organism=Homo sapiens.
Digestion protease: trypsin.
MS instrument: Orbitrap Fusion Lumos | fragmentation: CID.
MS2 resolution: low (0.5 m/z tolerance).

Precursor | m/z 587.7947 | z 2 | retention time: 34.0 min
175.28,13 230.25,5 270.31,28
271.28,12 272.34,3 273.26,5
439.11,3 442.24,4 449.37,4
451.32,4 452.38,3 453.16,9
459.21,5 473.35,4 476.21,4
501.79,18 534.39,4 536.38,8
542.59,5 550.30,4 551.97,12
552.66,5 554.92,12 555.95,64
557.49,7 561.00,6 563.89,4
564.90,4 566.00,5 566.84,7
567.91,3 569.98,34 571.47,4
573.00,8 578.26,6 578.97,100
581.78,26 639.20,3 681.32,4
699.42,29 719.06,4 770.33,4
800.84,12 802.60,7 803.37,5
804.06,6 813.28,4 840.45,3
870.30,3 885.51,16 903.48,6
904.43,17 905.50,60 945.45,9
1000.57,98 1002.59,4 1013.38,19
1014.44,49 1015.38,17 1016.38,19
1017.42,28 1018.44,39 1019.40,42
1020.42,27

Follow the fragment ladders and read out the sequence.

Precursor neutral mass is 1173.575 Da (m/z 587.7947, charge state 2+).

Stepping through the y ions from the C-terminus, beginning from water plus a proton (19.018):
y1 175.28: +156.26 = R
y3 476.21: +300.93 = perhaps D + W (order unknown)
y(n) 813.28: +337.07 = a gap, not read here
Last y -> MH+ (whole peptide): 361.30 = G with the terminal +304.21

b ladder as read from the N-terminus, with a proton (1.007) as the base:
b2 449.37: +448.36 = perhaps G + S, after taking off the terminal +304.21 (order unknown)
b3 536.38: +87.01 = S
b4 699.42: +163.04 = Y
b5 885.51: +186.09 = W
b6 1000.57: +115.06 = D
From the last b ion to the whole peptide (MH+ - H2O): 156.00 = R

Between the cleavages of b 449.37 and y 813.28, by the precursor mass: 87.06 = S

Assigned peptide (tmtpro)-GSSYWDR, theoretical mass 1173.574 Da.

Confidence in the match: secure
Peak labels:
- y1, 175.28
- y3, 476.21
- y6, 813.28
- b2, 449.37
- b3, 536.38
- b4, 699.42
- b5, 885.51
- b6, 1000.57
- y2-NH3, 273.26
- y3-NH3, 459.21
- b4-H2O, 681.32
- parent-H2O^2, 578.97